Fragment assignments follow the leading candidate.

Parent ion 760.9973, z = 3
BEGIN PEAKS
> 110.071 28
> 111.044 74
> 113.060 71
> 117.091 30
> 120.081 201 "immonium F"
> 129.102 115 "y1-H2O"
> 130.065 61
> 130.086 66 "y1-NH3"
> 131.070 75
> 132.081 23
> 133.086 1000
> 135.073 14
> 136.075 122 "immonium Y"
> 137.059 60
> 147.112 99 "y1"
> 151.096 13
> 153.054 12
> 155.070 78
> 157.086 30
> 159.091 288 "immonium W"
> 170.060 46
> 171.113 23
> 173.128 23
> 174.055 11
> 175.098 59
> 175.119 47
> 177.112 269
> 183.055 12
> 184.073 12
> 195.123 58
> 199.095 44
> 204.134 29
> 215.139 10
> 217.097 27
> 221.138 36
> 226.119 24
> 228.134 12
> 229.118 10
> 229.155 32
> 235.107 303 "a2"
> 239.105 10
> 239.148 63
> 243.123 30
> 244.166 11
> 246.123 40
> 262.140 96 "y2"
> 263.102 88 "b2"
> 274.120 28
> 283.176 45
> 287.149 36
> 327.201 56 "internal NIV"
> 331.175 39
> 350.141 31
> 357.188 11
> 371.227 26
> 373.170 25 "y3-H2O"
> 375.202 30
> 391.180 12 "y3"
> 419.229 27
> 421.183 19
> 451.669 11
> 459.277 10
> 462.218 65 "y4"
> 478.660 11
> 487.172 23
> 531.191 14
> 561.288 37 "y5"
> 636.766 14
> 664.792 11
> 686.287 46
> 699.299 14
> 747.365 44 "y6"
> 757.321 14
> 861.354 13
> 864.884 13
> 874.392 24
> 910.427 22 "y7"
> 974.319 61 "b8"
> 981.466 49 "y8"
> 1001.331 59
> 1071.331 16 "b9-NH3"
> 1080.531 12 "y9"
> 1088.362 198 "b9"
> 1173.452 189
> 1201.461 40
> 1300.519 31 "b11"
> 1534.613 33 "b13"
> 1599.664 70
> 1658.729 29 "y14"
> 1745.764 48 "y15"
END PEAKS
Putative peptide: DFSWSPTDNIVAYWVAEDK and a calcium ion in place of two protons (+37.947 Da), position not fixed by the fragments [strong]
Measured neutral mass: 2279.970 Da

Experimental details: The study covers Spodoptera frugiperda and Trichoplusia ni. Experimental condition: strain: Sf21; material: cells; extract: tryptic peptides, high pH reversed-phase prefractionated; method: MaxQuant Andromeda peak list, HCD FTMS. The proteins were cleaved with trypsin. Processing: isotope clusters collapsed and converted to charge 1; other peaks left as measured.